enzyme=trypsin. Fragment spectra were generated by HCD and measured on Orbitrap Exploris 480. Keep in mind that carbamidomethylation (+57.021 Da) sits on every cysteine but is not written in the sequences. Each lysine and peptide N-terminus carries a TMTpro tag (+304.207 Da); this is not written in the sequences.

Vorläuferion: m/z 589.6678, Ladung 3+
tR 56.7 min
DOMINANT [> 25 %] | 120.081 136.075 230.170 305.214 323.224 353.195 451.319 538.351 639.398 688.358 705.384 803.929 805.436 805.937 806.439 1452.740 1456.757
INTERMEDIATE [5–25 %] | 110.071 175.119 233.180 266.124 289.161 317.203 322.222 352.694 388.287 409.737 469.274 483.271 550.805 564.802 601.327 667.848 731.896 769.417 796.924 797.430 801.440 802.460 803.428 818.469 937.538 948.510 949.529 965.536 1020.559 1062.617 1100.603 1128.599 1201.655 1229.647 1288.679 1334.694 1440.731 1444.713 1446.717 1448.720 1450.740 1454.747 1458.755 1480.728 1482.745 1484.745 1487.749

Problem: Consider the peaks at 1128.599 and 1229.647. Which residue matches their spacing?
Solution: Difference 101.048, in line with threonine (T) (residue mass 101.048).

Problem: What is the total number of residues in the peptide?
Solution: 9 residues.

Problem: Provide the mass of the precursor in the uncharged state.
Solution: 1765.982 Da, the result of (m/z minus 1.00728) times 3.

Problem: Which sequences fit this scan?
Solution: REDIFYTSK [99%]

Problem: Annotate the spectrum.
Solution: b3++ = 353.195, Imm-Y = 136.075, cleaved tag = 305.214, Imm-F = 120.081, y3+ = 639.398, y2+ = 538.351, b3+ = 705.384, y1+ = 451.319, b3-NH3+ = 688.358, b4-NH3+ = 801.440, y4+ = 802.460, b5++ = 483.271, b5+ = 965.536, a6+ = 1100.603, b5-NH3+ = 948.510, b6++ = 564.802, y6+ = 1062.617, b4+ = 818.469, a5+ = 937.538, y5+ = 949.529, b6+ = 1128.599, a7+ = 1201.655, b4++ = 409.737, b7+ = 1229.647, y8-H2O+ = 1288.679

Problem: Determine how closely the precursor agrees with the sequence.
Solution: Theoretical m/z = 589.6693, thus error = -2.5 ppm.

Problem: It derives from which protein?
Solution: Aldo-keto reductase family 1 member C1 (AKR1C1, Q04828), residues 76 to 84 (other genes whose proteins hold it: 3).

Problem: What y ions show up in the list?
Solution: y1, y2, y3, y4, y5 and y6.